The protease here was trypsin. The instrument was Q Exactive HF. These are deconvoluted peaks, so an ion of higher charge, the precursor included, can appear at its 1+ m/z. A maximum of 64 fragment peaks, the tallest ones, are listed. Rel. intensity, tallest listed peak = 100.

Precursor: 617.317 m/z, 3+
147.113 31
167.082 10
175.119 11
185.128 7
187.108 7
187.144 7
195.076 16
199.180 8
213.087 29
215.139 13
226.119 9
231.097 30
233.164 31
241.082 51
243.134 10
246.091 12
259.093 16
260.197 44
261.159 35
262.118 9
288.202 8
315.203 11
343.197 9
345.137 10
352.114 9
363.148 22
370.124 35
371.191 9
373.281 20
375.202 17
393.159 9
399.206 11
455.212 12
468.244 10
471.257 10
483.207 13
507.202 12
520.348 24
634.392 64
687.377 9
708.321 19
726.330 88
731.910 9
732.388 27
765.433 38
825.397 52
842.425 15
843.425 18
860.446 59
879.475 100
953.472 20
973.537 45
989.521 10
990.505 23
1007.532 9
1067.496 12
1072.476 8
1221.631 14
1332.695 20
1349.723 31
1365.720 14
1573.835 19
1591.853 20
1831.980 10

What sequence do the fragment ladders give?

In neutral form, the 3+ precursor at m/z 617.317 has a mass of 1848.929 Da.

The y ions, taken from the C-terminus, build up from water plus a proton (19.018):
y1 147.113: +128.095 = K
y2 260.197: +113.084 = L/I
y3 373.281: +113.084 = L/I
y4 520.348: +147.067 = F
y5 634.392: +114.044 = N
y6 765.433: +131.041 = M
y7 879.475: +114.042 = N
y8 1007.532: +128.057 = Q
y10 1221.631: +214.099 = perhaps D + V (order unknown)
y11 1349.723: +128.092 = K
y13 1591.853: +242.130 = perhaps E + L/I, or K + N (order unknown)
Remaining mass between the last y ion and MH+: 258.08 = maybe E + E

Reading, N- to C-terminus: [258.08][242.130]K[214.099]QNMNFLLK (unresolved stretches are given as masses). L is written for L/I.

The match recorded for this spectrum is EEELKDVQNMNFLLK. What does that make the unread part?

258.08 Da is EE, whose residues add up to 258.085.
242.130 Da is EL, whose residues add up to 242.127.
214.099 Da is DV, whose residues add up to 214.095.
Its calculated mass is 1848.929 Da, and the precursor gives 1848.929.

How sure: 99%
Peaks accounted for: 147.113 (y_1), 260.197 (y_2), 373.281 (y_3), 187.144 (y_3++), 520.348 (y_4), 634.392 (y_5), 765.433 (y_6), 879.475 (y_7), 1007.532 (y_8), 1221.631 (y_10), 1349.723 (y_11), 731.910 (y_12++), 1591.853 (y_13), 259.093 (b_2), 990.505 (y_8-NH3), 1332.695 (y_11-NH3), 1573.835 (y_13-H2O), 241.082 (b_2-H2O), 370.124 (b_3-H2O), 483.207 (b_4-H2O), 726.330 (b_6-H2O), 825.397 (b_7-H2O), 1067.496 (b_9-H2O), 231.097 (a_2), 215.139 (int. EL-CO), 233.164 (int. FL-CO), 243.134 (int. EL), 246.091 (int. NM), 261.159 (int. FL), 262.118 (int. NF), 343.197 (int. KDV), 375.202 (int. NFL), 393.159 (int. MNF), 471.257 (int. KDVQ), 507.202 (int. NMNF)